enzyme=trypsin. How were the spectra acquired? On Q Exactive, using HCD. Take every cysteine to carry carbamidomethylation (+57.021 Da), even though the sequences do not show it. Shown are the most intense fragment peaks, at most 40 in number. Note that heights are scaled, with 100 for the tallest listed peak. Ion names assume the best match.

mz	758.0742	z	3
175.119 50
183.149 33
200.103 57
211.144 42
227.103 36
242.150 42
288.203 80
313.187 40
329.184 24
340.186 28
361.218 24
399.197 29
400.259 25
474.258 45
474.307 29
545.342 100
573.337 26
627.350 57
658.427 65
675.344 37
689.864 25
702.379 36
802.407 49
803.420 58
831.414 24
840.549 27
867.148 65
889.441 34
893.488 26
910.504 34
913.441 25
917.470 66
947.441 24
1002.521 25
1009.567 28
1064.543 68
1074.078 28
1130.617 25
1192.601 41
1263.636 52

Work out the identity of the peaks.
288.203: y2
1064.543: y9
917.470: y8
803.420: y7
200.103: internal-AQ
1263.636: y11
175.119: y1
242.150: b2
1192.601: y10
313.187: b3
702.379: y6
910.504: b8
1009.567: b9
573.337: y5

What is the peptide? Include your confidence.
QLALLDQQVAQFNTEVADLR
Certainty: confident, 99%
Could also be: none

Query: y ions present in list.
y1, y2, y5, y6, y7, y8, y9, y10 and y11.